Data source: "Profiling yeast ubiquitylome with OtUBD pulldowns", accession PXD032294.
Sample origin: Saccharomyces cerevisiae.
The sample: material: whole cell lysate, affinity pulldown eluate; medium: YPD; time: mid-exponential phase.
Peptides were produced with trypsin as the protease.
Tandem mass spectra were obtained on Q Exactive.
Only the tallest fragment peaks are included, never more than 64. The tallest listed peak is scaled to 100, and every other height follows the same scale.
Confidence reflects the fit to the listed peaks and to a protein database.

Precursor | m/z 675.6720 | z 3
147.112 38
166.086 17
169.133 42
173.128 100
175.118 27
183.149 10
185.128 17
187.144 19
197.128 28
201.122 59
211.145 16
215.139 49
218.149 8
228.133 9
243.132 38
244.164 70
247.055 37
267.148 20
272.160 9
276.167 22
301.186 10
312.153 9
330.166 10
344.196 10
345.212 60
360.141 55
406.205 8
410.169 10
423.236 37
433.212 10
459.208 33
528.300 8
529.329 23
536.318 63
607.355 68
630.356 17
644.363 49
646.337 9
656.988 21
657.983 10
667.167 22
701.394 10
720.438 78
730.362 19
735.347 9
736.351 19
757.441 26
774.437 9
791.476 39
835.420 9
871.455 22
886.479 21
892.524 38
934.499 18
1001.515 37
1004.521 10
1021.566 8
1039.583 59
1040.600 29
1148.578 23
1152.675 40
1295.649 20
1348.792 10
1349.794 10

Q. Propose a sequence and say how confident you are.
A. SLAPC(+45.99)LVFFDEIDAITPK
Confidence in the match: 99%
Other contenders: n/a

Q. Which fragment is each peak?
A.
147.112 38 y1
166.086 17 none
169.133 42 none
173.128 100 a2
175.118 27 none
183.149 10 none
185.128 17 none
187.144 19 none
197.128 28 none
201.122 59 b2
211.145 16 none
215.139 49 none
218.149 8 none
228.133 9 none
243.132 38 none
244.164 70 y2
247.055 37 none
267.148 20 none
272.160 9 b3
276.167 22 none
301.186 10 none
312.153 9 none
330.166 10 none
344.196 10 none
345.212 60 y3
360.141 55 internal PC(+45.99)L
406.205 8 none
410.169 10 internal FFD
423.236 37 none
433.212 10 none
459.208 33 internal PC(+45.99)LV
528.300 8 none
529.329 23 y5
536.318 63 none
607.355 68 none
630.356 17 none
644.363 49 y6
646.337 9 none
656.988 21 none
657.983 10 none
667.167 22 none
701.394 10 none
720.438 78 none
730.362 19 b7
735.347 9 none
736.351 19 none
757.441 26 y7
774.437 9 none
791.476 39 none
835.420 9 none
871.455 22 none
886.479 21 y8
892.524 38 none
934.499 18 none
1001.515 37 y9
1004.521 10 none
1021.566 8 none
1039.583 59 none
1040.600 29 none
1148.578 23 y10
1152.675 40 none
1295.649 20 y11
1348.792 10 none
1349.794 10 none

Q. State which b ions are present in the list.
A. b2, b3 and b7.

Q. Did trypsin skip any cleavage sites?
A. No site was missed.

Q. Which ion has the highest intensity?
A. You are looking at a2 at m/z 173.128, which corresponds to the first 2 residues (SL), charge 1+, minus CO.